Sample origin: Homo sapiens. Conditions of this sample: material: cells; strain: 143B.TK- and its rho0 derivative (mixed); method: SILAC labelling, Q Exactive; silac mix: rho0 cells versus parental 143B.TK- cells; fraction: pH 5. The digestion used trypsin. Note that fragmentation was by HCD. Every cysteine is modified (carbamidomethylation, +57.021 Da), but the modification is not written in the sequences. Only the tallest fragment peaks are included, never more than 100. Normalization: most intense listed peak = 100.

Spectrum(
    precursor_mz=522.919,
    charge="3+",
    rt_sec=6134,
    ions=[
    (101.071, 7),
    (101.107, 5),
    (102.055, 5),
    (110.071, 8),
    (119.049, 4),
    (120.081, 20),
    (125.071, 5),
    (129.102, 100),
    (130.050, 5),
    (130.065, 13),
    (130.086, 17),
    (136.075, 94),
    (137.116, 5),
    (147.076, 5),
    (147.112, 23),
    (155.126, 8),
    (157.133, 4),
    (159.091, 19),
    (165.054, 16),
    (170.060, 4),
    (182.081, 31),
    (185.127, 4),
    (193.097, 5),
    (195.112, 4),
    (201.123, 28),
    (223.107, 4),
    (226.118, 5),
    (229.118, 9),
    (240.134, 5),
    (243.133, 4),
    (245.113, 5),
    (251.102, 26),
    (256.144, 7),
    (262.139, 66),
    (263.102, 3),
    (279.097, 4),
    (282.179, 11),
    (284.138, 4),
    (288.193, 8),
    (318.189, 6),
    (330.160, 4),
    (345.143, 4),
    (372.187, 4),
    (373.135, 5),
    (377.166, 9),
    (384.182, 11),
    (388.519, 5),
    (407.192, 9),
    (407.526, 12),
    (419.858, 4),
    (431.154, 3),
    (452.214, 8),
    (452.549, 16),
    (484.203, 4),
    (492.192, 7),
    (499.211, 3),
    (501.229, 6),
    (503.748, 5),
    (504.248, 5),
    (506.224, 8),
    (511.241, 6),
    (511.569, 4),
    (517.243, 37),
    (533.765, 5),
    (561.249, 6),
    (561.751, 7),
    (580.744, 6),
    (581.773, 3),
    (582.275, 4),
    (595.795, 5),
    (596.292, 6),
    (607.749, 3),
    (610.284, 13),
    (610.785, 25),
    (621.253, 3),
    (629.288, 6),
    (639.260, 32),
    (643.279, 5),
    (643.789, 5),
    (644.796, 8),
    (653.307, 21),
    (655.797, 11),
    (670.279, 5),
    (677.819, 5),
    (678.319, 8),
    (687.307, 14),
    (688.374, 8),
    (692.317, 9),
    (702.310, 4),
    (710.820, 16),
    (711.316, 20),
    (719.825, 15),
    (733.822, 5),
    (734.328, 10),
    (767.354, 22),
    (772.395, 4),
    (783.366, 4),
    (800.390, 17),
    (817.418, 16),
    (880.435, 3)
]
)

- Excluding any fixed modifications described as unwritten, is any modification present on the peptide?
  No, none.

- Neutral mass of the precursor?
  1565.735 Da; that is (m/z − 1.00728) times 3.

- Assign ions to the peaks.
  101.07 [Q immonium] | 101.11 [a1] | 102.06 [E immonium] | 120.08 [b2-H2O^2+] | 129.10 [y1-H2O] | 130.09 [y1-NH3] | 147.11 [y1] | 159.09 [W immonium] | 240.13 [b2-NH3] | 245.11 [y2-NH3] | 262.14 [y2] | 372.19 [b3] | 373.14 [internal QDE] | 377.17 [y3] | 384.18 [y6^2+] | 431.15 [internal DEW] | 484.20 [b4-NH3] | 492.19 [y4] | 501.23 [b4] | 506.22 [internal KFDD] | 517.24 [p-NH3^3+] | 533.77 [y8^2+] | 595.80 [b9^2+] | 596.29 [b9^2+ 13C] | 621.25 [y5-H2O] | 639.26 [y5] | 644.80 [b10-NH3^2+] | 653.31 [b10^2+] | 655.80 [y10^2+] | 670.28 [b5-NH3] | 687.31 [b5] | 702.31 [b11-NH3^2+] | 710.82 [b11^2+] | 711.32 [y11-NH3^2+] | 719.83 [y11^2+] | 767.35 [y6] | 772.40 [a6] | 783.37 [b6-NH3] | 800.39 [b6] | 880.44 [y7]

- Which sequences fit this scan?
    KQDEWIKFDDDK	99%

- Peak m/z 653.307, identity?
  Peak m/z 653.307 -> b10^2+: the first 10 residues (KQDEWIKFDD), charge 2+.